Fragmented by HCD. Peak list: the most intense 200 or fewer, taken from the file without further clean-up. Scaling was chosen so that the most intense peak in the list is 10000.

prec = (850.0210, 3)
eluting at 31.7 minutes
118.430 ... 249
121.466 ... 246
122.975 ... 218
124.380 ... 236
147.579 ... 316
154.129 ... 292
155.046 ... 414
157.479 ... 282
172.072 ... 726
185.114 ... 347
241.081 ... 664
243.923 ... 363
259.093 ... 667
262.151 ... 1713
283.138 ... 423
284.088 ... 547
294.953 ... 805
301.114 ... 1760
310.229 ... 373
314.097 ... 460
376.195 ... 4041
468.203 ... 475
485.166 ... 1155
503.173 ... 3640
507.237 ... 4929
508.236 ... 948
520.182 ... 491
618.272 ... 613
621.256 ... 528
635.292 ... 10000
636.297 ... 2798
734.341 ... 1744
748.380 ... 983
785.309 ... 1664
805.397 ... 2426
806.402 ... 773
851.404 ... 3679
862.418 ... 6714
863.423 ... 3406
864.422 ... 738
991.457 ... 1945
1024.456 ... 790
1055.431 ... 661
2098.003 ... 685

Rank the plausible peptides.
GNEDSPGQGEQAEEEEGGIQMNSR (high)

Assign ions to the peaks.
y2 (262.151); y3 (376.195); y4 (507.237); y5 (635.292); y6 (748.380); y7 (805.397); y8 (862.418); y9 (991.457); b2 (172.072); b3 (301.114); b5 (503.173); b8 (785.309); y5-NH3 (618.272); b2-NH3 (155.046); b3-NH3 (284.088); b5-H2O (485.166); int(EE-H2O) (241.081); int(EE) (259.093); int(PGQ) (283.138); y4 iso1 (508.236); y5 iso1 (636.297); y7 iso1 (806.402); y8 iso1 (863.423); y8 iso2 (864.422)

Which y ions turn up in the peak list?
y2, y3, y4, y5, y6, y7, y8 and y9.

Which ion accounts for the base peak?
m/z 635.292 is assigned as y5, that is, the last 5 residues (QMNSR), charge 1+.

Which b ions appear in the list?
b2, b3, b5 and b8.